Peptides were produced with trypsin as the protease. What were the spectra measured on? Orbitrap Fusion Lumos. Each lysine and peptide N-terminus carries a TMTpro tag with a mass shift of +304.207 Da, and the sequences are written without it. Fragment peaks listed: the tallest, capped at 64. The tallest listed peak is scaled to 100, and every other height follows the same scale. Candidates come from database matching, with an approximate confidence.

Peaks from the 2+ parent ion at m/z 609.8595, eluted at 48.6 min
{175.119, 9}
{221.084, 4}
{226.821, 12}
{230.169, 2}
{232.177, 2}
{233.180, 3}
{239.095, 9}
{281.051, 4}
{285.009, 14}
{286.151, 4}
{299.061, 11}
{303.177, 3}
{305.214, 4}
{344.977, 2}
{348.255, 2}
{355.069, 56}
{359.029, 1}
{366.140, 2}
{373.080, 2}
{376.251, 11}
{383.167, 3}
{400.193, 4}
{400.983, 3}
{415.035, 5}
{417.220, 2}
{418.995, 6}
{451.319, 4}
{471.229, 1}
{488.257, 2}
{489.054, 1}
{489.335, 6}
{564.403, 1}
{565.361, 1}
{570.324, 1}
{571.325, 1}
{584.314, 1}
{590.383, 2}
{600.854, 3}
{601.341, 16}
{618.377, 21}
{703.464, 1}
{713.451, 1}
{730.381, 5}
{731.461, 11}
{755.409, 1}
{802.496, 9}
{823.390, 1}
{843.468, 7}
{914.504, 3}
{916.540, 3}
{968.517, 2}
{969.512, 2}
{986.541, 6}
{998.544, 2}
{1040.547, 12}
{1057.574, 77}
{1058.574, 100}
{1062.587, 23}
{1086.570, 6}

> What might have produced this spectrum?
AIELANQR
ID confidence: 99%

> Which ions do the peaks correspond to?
{"618.377": "b3", "601.341": "y5", "376.251": "b1", "731.461": "b4", "802.496": "b5", "175.119": "y1", "843.468": "y7", "489.335": "b2", "730.381": "y6", "400.193": "y3-NH3", "305.214": "whole tag", "286.151": "y2-NH3", "303.177": "y2", "916.540": "b6", "600.854": "parent-H2O²⁺", "488.257": "y4", "348.255": "a1", "590.383": "a3", "417.220": "y3", "584.314": "y5-NH3", "703.464": "a4", "471.229": "y4-NH3", "713.451": "b4-H2O"}

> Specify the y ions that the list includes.
y1, y2, y3, y4, y5, y6 and y7.

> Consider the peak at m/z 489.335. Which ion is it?
The signal at m/z 489.335 is annotated b2: the first 2 residues (AI), charge 1+.

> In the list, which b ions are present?
b1, b2, b3, b4, b5 and b6.